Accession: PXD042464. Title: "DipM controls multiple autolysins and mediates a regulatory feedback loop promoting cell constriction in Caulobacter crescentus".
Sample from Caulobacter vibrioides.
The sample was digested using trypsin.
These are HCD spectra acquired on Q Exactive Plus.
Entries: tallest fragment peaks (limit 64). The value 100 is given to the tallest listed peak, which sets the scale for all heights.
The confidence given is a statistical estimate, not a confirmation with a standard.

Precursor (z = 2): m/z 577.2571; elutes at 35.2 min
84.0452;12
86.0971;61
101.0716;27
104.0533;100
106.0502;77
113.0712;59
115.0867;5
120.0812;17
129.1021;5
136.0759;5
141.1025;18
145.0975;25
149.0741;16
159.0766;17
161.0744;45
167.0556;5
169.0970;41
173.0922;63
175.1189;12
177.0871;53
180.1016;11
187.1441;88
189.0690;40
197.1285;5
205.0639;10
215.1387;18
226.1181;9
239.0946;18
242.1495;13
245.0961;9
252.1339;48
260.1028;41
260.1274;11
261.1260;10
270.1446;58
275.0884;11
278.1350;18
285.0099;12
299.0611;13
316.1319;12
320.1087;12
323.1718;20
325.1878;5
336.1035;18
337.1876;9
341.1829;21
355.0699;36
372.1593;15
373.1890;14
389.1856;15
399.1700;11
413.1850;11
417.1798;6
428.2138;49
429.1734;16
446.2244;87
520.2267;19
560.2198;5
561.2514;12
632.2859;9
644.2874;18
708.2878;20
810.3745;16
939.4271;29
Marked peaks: 106.0502 = y_1+ +S | 177.0871 = y_2+ +A | 278.1350 = y_3+ +T | 446.2244 = y_5+ +PA | 189.0690 = b_2+ +GM | 336.1035 = b_3+ +M(ox) | 708.2878 = b_6+ +QLM | 159.0766 = y_2-H2O+ | 260.1274 = y_3-H2O+ | 428.2138 = y_5-H2O+ | 560.2198 = b_5-NH3+ | 644.2874 = b_6-CH4SO+ | 161.0744 = a_2+ | 252.1339 = internal PAT-H2O | 270.1446 = internal PAT | 341.1829 = internal PATA | 373.1890 = internal QLM | 389.1856 = internal M(ox)QL | 520.2267 = internal MM(ox)QL | 84.0452 = imm. Q-NH3 | 86.0971 = imm. L/I | 101.0716 = imm. Q | 104.0533 = imm. M
Sequence: GMM(ox)QLMPATAS
Chance of being right: 0.50
Other possibilities: GMMQLM(ox)PATAS (0.30); GM(ox)MQLMPATAS (0.20)
Organism: Caulobacter vibrioides
Observed mass: 1152.500 Da